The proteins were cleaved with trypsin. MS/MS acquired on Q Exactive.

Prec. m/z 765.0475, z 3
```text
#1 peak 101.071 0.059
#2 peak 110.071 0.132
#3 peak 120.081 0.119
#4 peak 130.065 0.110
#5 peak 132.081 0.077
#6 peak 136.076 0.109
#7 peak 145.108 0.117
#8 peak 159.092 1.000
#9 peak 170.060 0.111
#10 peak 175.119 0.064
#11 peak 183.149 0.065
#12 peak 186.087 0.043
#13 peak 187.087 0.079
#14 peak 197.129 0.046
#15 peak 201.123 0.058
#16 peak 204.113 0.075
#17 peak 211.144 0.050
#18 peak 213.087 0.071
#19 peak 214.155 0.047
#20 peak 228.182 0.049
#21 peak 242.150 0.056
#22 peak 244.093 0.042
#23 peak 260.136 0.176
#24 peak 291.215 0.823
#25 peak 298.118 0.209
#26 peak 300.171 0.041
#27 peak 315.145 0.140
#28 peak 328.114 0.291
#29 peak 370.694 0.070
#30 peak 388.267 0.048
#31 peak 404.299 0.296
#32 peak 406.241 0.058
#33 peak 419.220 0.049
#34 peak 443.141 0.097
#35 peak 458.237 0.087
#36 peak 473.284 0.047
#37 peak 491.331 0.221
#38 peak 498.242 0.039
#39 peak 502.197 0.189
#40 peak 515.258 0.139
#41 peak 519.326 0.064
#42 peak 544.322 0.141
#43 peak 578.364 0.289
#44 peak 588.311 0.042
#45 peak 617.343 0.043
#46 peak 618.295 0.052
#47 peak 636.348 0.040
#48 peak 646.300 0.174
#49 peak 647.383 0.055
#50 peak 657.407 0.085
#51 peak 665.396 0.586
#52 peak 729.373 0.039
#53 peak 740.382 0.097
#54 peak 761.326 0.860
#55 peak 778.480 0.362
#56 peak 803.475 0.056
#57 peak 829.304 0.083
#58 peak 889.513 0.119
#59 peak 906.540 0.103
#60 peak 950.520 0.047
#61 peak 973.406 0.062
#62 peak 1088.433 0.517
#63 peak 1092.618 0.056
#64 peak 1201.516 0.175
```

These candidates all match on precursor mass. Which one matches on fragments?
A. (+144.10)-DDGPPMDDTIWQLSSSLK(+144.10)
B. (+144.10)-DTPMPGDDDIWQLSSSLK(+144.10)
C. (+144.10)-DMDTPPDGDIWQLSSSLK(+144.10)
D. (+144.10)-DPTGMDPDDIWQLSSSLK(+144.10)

The answer is D. The number of matched b and y ions is 11 for A, 13 for B, 12 for C and 16 for D.

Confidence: 99%
Ion assignments:
159.092: W immonium
761.326: b6
291.215: y1
665.396: y5
1088.433: b9
778.480: y6
404.299: y2
328.114: internal-DPD
578.364: y4
491.331: y3
502.197: internal-PTGMD
260.136: b1
1201.516: b10
646.300: b5
315.145: internal-WQ
515.258: b4
889.513: y7-17
145.108: cleaved tag
906.540: y7
443.141: internal-DPDD
458.237: b3
213.087: internal-DP
973.406: b8
101.071: Q immonium
201.123: internal-LS
242.150: internal-QL
1092.618: y8
647.383: y5-18
214.155: internal-QL-28
300.171: internal-IW